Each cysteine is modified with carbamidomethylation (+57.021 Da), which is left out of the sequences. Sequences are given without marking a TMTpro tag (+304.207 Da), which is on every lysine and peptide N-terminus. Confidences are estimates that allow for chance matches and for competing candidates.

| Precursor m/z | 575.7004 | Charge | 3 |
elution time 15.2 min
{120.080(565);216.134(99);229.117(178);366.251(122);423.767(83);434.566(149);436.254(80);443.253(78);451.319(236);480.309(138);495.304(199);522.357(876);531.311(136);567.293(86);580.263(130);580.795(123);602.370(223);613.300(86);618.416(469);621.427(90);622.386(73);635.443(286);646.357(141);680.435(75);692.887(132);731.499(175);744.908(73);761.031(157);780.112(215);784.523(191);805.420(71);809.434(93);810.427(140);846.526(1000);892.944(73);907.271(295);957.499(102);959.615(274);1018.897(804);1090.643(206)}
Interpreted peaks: 451.319 y1+; 522.357 y2+; 635.443 y3+; 618.416 b3+; 731.499 b4+; 846.526 b5+; 959.615 b6+; 1090.643 b7+; 602.370 y8-NH3++; 229.117 int. LD; 443.253 int. TLLD
Matches:
- VTLLDLMIAK 99%
Mods: only the fixed ones
Bonds covered: 7 of 9
Protein: Ataxin-10 (ATXN10, Q9UBB4)
Location: 244-253
Species: Homo sapiens
Neutral mass: 1724.079 Da

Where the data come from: The origin of the sample is Homo sapiens. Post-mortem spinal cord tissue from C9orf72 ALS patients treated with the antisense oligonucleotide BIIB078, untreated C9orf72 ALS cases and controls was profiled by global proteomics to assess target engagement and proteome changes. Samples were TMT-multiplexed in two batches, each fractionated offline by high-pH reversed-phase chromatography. Conditions of this sample: run type: fraction series; material: spinal cord tissue; extract: high-pH reversed-phase peptide fraction; fraction: 49. Peptides were generated by digestion with trypsin. Note that the data were acquired on Orbitrap Astral with HCD fragmentation.